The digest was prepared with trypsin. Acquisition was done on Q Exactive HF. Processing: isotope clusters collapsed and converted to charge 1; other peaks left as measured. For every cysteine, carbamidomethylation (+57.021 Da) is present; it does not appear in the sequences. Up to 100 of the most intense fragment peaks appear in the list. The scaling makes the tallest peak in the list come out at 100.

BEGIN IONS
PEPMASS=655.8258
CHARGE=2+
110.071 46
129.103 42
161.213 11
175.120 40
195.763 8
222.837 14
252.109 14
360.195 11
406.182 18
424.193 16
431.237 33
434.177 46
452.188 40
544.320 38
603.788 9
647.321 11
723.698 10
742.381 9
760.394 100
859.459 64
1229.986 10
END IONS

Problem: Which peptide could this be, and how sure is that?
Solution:
* EAGGHVTDIAGQR 0.99

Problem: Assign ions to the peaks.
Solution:
m/z 110.071: immonium H
m/z 175.120: y1
m/z 252.109: int(GGH)
m/z 360.195: y3
m/z 424.193: a5
m/z 431.237: y4
m/z 434.177: b5-H2O
m/z 452.188: b5
m/z 544.320: y5
m/z 647.321: precursor-NH3²⁺
m/z 742.381: y7-H2O
m/z 760.394: y7
m/z 859.459: y8

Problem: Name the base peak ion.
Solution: The ion y7 gives the peak at m/z 760.394; it corresponds to the last 7 residues (TDIAGQR), charge 1+.

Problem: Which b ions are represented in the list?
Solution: b5.

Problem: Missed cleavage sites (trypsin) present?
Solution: None were missed.